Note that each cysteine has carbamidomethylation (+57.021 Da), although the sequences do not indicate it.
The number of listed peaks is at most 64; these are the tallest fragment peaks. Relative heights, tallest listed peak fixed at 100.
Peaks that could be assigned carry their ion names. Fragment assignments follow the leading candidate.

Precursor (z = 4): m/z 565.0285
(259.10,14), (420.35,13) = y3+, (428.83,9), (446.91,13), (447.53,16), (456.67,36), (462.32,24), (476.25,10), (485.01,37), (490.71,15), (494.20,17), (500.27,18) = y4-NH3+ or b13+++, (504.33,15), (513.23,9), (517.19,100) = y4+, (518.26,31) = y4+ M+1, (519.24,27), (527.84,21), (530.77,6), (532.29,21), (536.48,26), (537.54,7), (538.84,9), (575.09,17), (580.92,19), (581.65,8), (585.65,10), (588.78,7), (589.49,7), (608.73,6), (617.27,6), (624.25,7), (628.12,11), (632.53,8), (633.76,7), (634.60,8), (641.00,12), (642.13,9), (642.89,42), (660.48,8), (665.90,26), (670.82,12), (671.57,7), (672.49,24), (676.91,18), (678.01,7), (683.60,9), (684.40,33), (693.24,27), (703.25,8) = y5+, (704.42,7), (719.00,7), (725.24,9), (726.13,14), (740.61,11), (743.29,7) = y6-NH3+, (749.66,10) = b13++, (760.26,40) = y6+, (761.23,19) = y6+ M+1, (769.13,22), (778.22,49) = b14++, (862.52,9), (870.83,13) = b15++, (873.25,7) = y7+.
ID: DENFRKGEVAHTLGWPMRN (near certain, 99%)
Modifications: none
Theoretical neutral mass: 2256.0858 Da
Mass error: -0.4 ppm
Matched intensity: 29%
Bonds covered: 5 of 18
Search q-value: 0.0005
Source protein: Probable electron transfer flavoprotein-ubiquinone oxidoreductase, mitochondrial (SPAC20G8.04c, P87111)
Observed mass: 2256.085 Da
Order taken from the database: D1-T12, M17-N19

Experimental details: Material from Schizosaccharomyces pombe OY26 was analysed. Experimental condition: strain: oy26; material: whole cell lysate; extract: in-gel digest with AspN. Cleaved with Asp-N. Instrument: LTQ Orbitrap Elite; fragmentation: CID. The fragment scans are low resolution (about ±0.5 m/z).